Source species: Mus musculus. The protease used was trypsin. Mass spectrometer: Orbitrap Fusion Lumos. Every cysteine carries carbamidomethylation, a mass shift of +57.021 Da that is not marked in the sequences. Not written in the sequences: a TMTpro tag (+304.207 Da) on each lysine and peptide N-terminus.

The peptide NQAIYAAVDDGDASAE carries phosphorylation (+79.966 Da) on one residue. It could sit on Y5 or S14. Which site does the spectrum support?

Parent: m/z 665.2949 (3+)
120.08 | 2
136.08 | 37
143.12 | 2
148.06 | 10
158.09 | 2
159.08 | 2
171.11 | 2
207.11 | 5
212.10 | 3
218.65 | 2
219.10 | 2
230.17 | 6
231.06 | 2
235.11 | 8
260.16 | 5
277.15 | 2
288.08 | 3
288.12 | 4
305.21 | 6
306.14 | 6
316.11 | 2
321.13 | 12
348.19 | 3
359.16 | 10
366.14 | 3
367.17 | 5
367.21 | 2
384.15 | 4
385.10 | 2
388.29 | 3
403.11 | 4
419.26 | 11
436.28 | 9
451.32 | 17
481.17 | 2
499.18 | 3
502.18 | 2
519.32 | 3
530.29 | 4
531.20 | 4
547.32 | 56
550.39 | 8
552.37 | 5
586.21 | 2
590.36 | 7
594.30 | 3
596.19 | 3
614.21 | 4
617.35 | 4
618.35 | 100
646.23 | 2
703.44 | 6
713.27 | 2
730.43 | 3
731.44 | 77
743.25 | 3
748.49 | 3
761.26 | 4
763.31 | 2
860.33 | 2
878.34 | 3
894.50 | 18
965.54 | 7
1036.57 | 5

The position is S14, as in NQAIYAAVDDGDAS(+79.97)AE. Looking at b5 at 894.50, b6 at 965.54 and b7 at 1036.57, the match is with S14, not with Y5.

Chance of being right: 0.99
Assigned peaks: b3 = 618.35, b4 = 731.44, b2 = 547.32, immonium Y = 136.08, b5 = 894.50, b1 = 419.26, y1 = 148.06, y4-H3PO4 = 359.16, int. YA = 235.11, b6 = 965.54, a3 = 590.36, tag ion = 305.21, a4 = 703.44, int. YAA = 306.14, int. YA-CO = 207.11, b7 = 1036.57, y6-H3PO4 = 531.20, int. DDGD = 403.11, y8-H3PO4 = 761.26, b2-NH3 = 530.29, y3-H3PO4 = 288.12, int. DDG = 288.08, a2 = 519.32, int. AIY = 348.19, int. DD = 231.06, int. AV-CO = 143.12, y2 = 219.10, y7-H3PO4 = 646.23, int. IY = 277.15, y9-H3PO4 = 860.33, int. AV = 171.11